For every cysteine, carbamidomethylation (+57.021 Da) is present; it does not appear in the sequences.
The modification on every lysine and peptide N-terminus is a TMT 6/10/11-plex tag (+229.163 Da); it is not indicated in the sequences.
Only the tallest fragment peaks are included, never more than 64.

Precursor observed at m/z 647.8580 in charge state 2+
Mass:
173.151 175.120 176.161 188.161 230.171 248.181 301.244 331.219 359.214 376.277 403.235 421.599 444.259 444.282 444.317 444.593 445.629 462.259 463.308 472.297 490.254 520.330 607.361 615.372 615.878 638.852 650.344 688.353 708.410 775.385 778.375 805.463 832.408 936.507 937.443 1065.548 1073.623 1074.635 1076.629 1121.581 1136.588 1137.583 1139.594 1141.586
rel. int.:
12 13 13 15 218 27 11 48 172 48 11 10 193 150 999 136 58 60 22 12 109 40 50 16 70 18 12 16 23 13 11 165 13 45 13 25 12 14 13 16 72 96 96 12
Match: EMPTSGSK - 0.99
Mods: only the fixed ones
Elemental formula: C49[13C]8H97N11[15N]2O18S
Error: +0.8 ppm
Cleavages seen: 7 of 7
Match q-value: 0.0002
Neutral mass: 1293.701 Da
Annotation: whole tag 230.171; b1 359.214; y6 805.463; b2 490.254; a2 462.259; y4 607.361; a1 331.219; y1 376.277; y7 936.507; y3 520.330; y5 708.410; y2 463.308; prec-H2O^2 638.852; b4 688.353; b5 775.385; b6 832.408; y6^2 403.235

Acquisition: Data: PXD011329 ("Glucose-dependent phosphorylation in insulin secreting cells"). In terms of species, the sample is from Rattus norvegicus. Sample details: strain: INS-1E; material: cell lysate; medium: Krebs-Ringer bicarbonate HEPES buffer; multiplexed conditions: high glucose 16.7 mM and low glucose 2.5 mM at 5, 30 and 60 min. The sample was digested using trypsin. The instrument used was LTQ Orbitrap Elite.